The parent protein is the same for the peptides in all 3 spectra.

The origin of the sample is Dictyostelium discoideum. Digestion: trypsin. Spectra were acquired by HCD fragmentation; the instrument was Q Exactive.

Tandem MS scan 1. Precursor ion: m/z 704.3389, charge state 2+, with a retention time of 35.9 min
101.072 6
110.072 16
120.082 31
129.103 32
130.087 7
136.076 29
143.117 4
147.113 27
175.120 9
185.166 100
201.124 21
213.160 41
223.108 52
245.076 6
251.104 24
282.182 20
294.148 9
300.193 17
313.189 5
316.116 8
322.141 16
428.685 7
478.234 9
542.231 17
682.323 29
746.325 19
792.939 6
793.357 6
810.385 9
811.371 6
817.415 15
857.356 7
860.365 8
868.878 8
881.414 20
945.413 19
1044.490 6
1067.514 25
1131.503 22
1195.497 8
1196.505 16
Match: LVSYAQGFTM[+15.9949]M[+15.9949]K
Confidence: 0.99
Peak annotations:
101.072  Q immonium
120.082  F immonium
129.103  y1-H2O
130.087  y1-NH3
136.076  Y immonium
147.113  y1
185.166  a2
213.160  b2
223.108  internal SY-CO
251.104  internal SY
282.182  b3-H2O
294.148  y2
300.193  b3
322.141  internal SYA
428.685  y7-H2O 2+
478.234  y4-CH4SO
542.231  y4
682.323  y6-CH4SO
746.325  y6
810.385  y7-CH4SO
857.356  y7-NH3
881.414  y8-CH4SO
945.413  y8
1044.490  y9-CH4SO
1195.497  y10

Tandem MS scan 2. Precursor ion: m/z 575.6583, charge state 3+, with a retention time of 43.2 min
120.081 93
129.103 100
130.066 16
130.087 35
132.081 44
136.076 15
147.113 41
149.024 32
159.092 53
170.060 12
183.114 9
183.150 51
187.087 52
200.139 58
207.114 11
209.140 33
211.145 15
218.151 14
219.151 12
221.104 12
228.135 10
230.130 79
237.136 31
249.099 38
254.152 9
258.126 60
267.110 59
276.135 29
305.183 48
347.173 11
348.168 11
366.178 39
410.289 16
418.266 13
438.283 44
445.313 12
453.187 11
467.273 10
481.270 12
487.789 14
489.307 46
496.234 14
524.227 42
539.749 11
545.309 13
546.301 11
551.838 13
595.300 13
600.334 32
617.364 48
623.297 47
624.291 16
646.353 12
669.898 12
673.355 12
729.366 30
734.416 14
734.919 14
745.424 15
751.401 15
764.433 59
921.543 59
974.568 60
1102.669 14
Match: AWEHVKPIFQAISAK
Confidence: 0.99
Peak annotations:
120.081  F immonium
129.103  y1-H2O
130.087  y1-NH3
147.113  y1
159.092  W immonium
183.150  internal PI-CO
200.139  y2-H2O
209.140  internal HV-CO
211.145  internal PI
218.151  y2
230.130  a2
237.136  internal HV
249.099  internal EH-H2O
258.126  b2
267.110  internal EH
276.135  internal FQ
305.183  y3
347.173  internal FQA
348.168  internal EHV-H2O
366.178  internal EHV
418.266  y4
453.187  internal WEH
481.270  b8 2+
487.789  y9 2+
489.307  y5
496.234  a4
524.227  b4
551.838  y10 2+
595.300  a5
600.334  y6-NH3
617.364  y6
623.297  b5
669.898  y12 2+
734.416  y13 2+
734.919  y13 2+ isotope
751.401  b6
764.433  y7
974.568  y9
1102.669  y10

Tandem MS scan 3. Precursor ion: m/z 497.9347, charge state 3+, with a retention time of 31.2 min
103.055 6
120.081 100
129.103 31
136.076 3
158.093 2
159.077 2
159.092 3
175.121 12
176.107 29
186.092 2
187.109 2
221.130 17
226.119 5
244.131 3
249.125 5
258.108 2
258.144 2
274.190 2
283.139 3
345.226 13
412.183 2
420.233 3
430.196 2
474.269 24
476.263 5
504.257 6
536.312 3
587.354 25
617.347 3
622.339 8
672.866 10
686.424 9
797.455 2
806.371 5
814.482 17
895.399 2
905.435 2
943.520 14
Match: FTGDKEQVIEAVR
Confidence: 0.99
Peak annotations:
120.081  F immonium
158.093  y1-NH3
159.077  internal TG
175.121  y1
221.130  a2
244.131  internal DK
249.125  b2
258.108  internal EQ
258.144  internal KE
274.190  y2
345.226  y3
430.196  internal GDKE
474.269  y4
536.312  y9 2+
587.354  y5
622.339  y11 2+
672.866  y12 2+
686.424  y6
797.455  y7-NH3
806.371  b7
814.482  y7
905.435  b8
943.520  y8

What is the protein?
6-phosphogluconate dehydrogenase, decarboxylating (gnd, Q8TA03).

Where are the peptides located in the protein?
AWEHVKPIFQAISAK (151-165), FTGDKEQVIEAVR (321-333), LVSYAQGFTMMK (341-352).

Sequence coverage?
The peptides include 40 of the 493 residues of the protein (8%).